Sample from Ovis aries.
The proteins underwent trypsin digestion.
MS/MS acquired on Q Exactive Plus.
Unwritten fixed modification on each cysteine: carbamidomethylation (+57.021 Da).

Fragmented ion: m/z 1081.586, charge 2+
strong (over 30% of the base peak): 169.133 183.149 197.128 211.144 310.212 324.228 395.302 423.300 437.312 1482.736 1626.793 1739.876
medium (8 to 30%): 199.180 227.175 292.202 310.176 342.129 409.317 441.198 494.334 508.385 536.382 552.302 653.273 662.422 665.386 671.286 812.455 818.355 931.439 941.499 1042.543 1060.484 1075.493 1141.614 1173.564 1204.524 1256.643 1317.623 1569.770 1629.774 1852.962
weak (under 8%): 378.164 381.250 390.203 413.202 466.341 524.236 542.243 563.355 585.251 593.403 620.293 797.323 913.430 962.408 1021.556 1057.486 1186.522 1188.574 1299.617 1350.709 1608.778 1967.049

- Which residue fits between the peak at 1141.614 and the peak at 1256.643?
  The match is aspartate (D): gap 115.029, residue mass 115.027.

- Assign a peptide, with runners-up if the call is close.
  VPIILGSPEDVTEFLEIYK
Probability correct: 99%

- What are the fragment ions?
  169.133: a2, 183.149: PI-CO internal, 197.128: b2, 199.180: II-CO internal, 211.144: PI internal, 227.175: II internal, 292.202: b3-H2O, 310.176: y2, 310.212: b3, 324.228: PII internal, 342.129: PED internal, 378.164: TEF internal, 390.203: EFL internal, 395.302: a4, 423.300: b4, 437.312: PIIL internal, 441.198: PEDV internal, 494.334: PIILG internal, 508.385: a5, 536.382: b5, 542.243: PEDVT internal, 552.302: y4, 593.403: b6, 662.422: b7-H2O, 665.386: y5, 671.286: PEDVTE internal, 812.455: y6, 941.499: y7, 1021.556: b10, 1042.543: y8, 1141.614: y9, 1256.643: y10, 1350.709: b13, 1482.736: y12, 1569.770: y13, 1608.778: y14-H2O, 1626.793: y14

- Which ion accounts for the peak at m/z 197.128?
  Peak at m/z 197.128, assigned b2: the first 2 residues (VP), charge 1+.

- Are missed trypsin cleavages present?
  Missed cleavages: none.

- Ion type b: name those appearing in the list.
  b2, b3, b4, b5, b6, b10 and b13.

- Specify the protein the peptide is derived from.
  Fructose-1,6-bisphosphatase 1 (JEQ12_008860, A0A6P3E7V5), residues 315 to 333 (shared; other genes: 1).